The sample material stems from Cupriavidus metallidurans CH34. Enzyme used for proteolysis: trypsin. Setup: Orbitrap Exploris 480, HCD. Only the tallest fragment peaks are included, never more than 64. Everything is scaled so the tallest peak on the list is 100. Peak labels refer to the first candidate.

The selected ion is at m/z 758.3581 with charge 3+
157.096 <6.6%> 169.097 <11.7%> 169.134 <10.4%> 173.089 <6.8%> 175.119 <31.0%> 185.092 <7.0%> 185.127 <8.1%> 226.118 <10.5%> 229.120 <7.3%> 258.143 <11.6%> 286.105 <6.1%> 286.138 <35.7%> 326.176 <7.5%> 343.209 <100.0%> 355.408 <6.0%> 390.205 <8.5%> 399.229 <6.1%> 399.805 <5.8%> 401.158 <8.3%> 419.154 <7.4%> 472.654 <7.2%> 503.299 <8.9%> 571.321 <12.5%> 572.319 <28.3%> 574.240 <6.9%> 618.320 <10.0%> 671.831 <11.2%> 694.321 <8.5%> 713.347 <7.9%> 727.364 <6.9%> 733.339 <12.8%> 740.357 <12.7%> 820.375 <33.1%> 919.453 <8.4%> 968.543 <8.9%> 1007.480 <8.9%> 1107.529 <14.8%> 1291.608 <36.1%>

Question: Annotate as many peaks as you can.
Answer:
y1 175.119
a3 258.143
b3 286.138
y3 390.205
b4 399.229
y4 503.299
y5 618.320
y6 733.339
y7 820.375
y8 919.453
y10 1107.529
y12 1291.608

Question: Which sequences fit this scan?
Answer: DGILFSTTM(+15.99)PSTSVSDDISQR
Confidence in the match: 99%

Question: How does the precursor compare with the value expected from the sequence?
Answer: Using the theoretical m/z of 758.3582, one obtains an error of -0.2 ppm.

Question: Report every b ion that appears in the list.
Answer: b3 and b4.

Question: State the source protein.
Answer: N5-carboxyaminoimidazole ribonucleotide synthase (purK, Q1LR34), residues 244 to 264.